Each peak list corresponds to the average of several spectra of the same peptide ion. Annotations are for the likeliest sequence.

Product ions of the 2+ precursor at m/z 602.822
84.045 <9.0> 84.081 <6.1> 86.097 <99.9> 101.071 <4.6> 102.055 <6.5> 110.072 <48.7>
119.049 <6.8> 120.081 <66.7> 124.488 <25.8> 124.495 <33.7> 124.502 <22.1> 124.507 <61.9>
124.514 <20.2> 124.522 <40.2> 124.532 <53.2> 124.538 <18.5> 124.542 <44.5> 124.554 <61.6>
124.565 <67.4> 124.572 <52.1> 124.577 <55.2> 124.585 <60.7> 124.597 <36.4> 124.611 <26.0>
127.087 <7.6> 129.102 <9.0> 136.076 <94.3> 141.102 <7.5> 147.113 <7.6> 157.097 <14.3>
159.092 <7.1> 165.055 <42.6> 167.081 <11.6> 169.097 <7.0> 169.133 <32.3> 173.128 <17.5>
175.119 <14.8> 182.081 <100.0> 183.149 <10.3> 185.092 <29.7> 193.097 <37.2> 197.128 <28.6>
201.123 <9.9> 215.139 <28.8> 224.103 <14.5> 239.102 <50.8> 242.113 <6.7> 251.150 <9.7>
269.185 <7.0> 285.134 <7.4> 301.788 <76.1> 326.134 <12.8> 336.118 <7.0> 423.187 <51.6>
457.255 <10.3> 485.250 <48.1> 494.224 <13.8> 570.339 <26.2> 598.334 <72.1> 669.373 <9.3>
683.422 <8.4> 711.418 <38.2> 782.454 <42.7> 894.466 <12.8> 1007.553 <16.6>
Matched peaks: y1 +Y (182.08), y2 +G (239.10), y3 +S (326.13), y4 +P (423.19), y5 +A (494.22), b2 +SL (201.12), b4 +FH (485.25), b5 +L (598.33), b6 +I (711.42), b7 +A (782.45), a2 (173.13), a4 (457.26), a5 (570.34), a6 (683.42), internal PSG-H2O (224.10), internal PSG (242.11), Imm-L/I (86.10), Imm-H (110.07), Imm-F (120.08), Imm-Y (136.08)
Putative peptide: SLFHLIAPSGY (0.99)
Elemental formula: C58H85N13O15
Matched intensity: 42%
Protein match: Murein tetrapeptide carboxypeptidase (ldcA, P76008)
Position in protein: 2-12
Taxon: Escherichia coli
Order taken from the database: S1-L2, F3-H4

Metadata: The sample was sourced from Escherichia coli. These are HCD spectra.